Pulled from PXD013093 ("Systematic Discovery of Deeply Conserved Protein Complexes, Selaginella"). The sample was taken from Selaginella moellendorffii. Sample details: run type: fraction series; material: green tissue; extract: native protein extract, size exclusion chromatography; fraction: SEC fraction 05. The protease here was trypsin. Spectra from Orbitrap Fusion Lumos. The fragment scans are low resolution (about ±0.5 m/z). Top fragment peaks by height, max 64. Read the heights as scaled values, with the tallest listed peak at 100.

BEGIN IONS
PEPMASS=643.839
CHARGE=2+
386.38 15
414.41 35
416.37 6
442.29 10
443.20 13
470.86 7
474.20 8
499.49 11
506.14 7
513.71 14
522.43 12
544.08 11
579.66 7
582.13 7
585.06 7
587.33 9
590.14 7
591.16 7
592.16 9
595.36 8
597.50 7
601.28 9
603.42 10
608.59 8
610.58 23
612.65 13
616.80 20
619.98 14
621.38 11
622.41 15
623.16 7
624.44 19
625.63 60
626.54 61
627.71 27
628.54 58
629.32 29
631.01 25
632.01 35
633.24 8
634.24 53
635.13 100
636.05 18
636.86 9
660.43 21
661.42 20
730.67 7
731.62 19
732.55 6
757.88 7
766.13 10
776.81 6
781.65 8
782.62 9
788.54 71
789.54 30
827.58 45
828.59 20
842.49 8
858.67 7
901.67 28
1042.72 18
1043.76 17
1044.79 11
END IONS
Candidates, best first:
1) ISNALGAGEANAAK (confident)
Elemental formula: C53H91N17O20
Calculated mass: 1285.6626 Da
Bond coverage: 6 of 13
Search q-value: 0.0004
Assignments: 603.42 = y6, 660.43 = y7, 731.62 = y8, 788.54 = y9, 901.67 = y10, 544.08 = y12 2+, 386.38 = b4, 499.49 = b5, 635.13 = p-H2O 2+, 732.55 = y8 M+1, 789.54 = y9 M+1